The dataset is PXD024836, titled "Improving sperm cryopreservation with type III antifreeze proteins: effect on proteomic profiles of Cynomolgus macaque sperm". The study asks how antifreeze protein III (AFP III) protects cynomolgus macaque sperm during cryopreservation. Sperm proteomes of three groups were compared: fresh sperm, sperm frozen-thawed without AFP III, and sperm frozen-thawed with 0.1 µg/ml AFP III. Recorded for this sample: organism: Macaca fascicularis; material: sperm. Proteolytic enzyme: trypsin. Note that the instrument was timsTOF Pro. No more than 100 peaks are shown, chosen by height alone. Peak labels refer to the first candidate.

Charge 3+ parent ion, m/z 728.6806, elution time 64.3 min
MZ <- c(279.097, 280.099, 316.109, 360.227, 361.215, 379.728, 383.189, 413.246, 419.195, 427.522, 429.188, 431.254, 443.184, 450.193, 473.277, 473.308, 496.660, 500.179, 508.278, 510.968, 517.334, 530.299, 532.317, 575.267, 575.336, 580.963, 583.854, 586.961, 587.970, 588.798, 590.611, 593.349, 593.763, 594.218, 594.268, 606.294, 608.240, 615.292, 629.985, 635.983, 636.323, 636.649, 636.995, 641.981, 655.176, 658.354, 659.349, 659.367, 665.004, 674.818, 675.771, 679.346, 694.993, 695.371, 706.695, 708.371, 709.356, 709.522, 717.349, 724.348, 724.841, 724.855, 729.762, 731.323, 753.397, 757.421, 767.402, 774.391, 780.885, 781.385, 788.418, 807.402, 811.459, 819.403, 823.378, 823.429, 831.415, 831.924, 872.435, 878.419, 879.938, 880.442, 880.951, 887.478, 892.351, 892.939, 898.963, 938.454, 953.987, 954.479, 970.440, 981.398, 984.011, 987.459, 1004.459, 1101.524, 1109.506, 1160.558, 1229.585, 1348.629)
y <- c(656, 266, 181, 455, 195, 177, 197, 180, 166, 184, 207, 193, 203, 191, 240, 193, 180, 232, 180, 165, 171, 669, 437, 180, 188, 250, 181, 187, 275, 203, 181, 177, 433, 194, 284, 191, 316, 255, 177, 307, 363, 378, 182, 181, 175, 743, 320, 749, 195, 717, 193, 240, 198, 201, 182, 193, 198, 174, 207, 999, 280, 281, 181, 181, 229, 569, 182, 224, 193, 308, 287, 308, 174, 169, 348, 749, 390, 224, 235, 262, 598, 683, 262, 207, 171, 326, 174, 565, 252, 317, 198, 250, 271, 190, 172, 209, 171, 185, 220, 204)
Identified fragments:
593.35 → y5
708.37 → y6
1160.56 → y9
1348.63 → y11
674.82 → y11^2+
724.35 → y12^2+
780.89 → y13^2+
831.42 → y14^2+
879.94 → y15^2+
586.96 → y15^3+
635.98 → y16^3+
279.10 → b2
280.10 → b2 iso1
636.32 → y16^3+ iso1
724.86 → y12^2+ iso1
781.39 → y13^2+ iso1
831.92 → y14^2+ iso1
880.44 → y15^2+ iso1
880.95 → y15^2+ iso2
Suggested sequence: YDFPTLVSTWEHDLPAHR (near certain)
Molecular formula: C101H142N26O29
Mass error: -10.8 ppm
Share of listed intensity explained: 26%
Bond coverage: 9 of 17
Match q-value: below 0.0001
Measured neutral mass: 2183.020 Da
Order not fixed by the main ion series: Y1-D2, S8-T9, W10-H12, L14-R18
Likely also present: VSDSISAQYPVVDHEFDAVVVGAGGAGLR (4+), giving y5 473.28, y6 530.30, y8 658.35, y9 757.42